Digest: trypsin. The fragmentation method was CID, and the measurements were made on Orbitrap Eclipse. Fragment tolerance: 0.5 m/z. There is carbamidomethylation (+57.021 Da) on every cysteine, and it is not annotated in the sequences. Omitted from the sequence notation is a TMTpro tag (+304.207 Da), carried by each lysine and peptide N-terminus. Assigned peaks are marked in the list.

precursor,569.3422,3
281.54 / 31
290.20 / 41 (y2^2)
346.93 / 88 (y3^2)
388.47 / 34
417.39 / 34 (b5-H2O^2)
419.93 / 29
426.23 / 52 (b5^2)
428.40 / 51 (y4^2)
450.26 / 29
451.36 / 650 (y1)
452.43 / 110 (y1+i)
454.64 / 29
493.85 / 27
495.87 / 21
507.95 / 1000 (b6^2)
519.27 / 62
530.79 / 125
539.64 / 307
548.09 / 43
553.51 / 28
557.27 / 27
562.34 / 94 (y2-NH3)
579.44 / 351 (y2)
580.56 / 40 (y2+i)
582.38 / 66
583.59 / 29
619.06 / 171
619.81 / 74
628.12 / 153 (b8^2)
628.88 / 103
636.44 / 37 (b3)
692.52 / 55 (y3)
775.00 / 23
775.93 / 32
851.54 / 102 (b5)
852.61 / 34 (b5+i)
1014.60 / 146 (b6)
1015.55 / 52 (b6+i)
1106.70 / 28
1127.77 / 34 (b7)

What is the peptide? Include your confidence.
IAFSQYLQK (99%)

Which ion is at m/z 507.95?
m/z 507.95, ion b6^2, the first 6 residues (IAFSQY), charge 2+.

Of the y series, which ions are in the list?
y1, y2, y3 and y4.

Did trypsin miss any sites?
Count: 0.